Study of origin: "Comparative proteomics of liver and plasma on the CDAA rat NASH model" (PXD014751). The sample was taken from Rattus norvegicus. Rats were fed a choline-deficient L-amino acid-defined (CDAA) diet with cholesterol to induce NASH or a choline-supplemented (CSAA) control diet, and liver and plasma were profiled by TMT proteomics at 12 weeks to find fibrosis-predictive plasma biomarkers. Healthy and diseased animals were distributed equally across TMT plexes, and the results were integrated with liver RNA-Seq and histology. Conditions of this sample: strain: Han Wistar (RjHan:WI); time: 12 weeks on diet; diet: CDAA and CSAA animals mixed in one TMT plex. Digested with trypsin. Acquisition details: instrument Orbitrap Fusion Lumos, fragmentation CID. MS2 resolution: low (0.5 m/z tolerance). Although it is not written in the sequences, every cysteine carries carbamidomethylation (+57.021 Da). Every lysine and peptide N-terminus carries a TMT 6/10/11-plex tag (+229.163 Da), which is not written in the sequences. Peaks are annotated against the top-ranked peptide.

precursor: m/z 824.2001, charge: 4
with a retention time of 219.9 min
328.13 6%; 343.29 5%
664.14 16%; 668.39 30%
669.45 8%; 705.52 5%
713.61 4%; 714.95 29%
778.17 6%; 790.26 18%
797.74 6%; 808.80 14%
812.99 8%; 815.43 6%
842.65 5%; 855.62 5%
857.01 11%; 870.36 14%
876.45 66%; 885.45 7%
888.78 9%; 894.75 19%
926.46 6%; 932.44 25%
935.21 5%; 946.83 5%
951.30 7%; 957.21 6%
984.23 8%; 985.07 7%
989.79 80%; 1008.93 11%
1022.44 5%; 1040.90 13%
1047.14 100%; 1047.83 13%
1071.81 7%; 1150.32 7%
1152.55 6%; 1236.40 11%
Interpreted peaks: [(328.13, "y3+ +GDH"), (926.46, "y9+"), (1152.55, "y11+ +PE"), (935.21, "y15++"), (876.45, "y19+++"), (343.29, "b1+ +L"), (668.39, "b4+ +LPD"), (664.14, "b7++ +WKD"), (713.61, "b8++ +V"), (778.17, "b9++ +E"), (842.65, "b10++ +E"), (1071.81, "b12++ +TK"), (714.95, "b12+++"), (790.26, "b14+++ +PE"), (857.01, "b16+++ +LS"), (894.75, "b17+++ +L"), (932.44, "b18+++ +L"), (989.79, "b20+++ +GD"), (1008.93, "b21+++ +G"), (1047.14, "b22+++ +D"), (870.36, "y14++ or y19-H2O+++"), (669.45, "b4+ iso1")]
Proposed peptides:
* LLPDWKDVEETKPELSLLGDGDH (99%)
Mods: only the fixed ones; Calculated mass: 3292.7800 Da; Matched intensity: 77%; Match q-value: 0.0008; Protein: Isoamyl acetate-hydrolyzing esterase 1 homolog (Iah1, Q711G3); Location: 227-249